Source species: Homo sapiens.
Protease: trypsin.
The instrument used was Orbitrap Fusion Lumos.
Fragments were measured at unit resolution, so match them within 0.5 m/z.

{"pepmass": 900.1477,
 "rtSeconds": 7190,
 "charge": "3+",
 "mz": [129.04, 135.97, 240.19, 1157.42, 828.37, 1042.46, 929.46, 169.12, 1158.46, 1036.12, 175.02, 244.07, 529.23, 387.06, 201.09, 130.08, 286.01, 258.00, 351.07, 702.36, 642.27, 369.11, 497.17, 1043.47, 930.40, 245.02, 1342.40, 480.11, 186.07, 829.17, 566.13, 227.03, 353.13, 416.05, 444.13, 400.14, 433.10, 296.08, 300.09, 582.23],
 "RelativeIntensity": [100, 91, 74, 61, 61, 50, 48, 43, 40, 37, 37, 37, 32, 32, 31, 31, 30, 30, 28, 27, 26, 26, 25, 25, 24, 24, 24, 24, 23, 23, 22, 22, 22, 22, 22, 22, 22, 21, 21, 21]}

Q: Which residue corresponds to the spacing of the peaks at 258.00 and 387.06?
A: The step is 129.06; glutamate (E) has residue mass 129.04 and matches it.

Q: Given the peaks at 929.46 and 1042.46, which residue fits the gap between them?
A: Difference 113.00, in line with leucine or isoleucine (L/I) (residue mass 113.08).

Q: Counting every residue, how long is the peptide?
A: 23 amino acid residues.

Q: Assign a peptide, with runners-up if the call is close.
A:
#1 EKEQIYSSLDYGKDLTSVLILQR [firm]

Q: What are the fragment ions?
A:
* 135.97 = imm Y
* 175.02 = y1
* 258.00 = b2
* 286.01 = y2-NH3
* 369.11 = b3-H2O
* 387.06 = b3
* 416.05 = y3
* 529.23 = y4
* 642.27 = y5
* 828.37 = y7
* 929.46 = y8
* 930.40 = y8 isotope
* 1036.12 = y18^2+
* 1042.46 = y9
* 1043.47 = y9 isotope
* 1157.42 = y10
* 1158.46 = y10 isotope

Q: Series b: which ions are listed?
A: b2 and b3.

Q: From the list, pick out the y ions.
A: y1, y3, y4, y5, y7, y8, y9, y10 and y18.

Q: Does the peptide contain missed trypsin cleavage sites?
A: n = 2; after K2 and K13.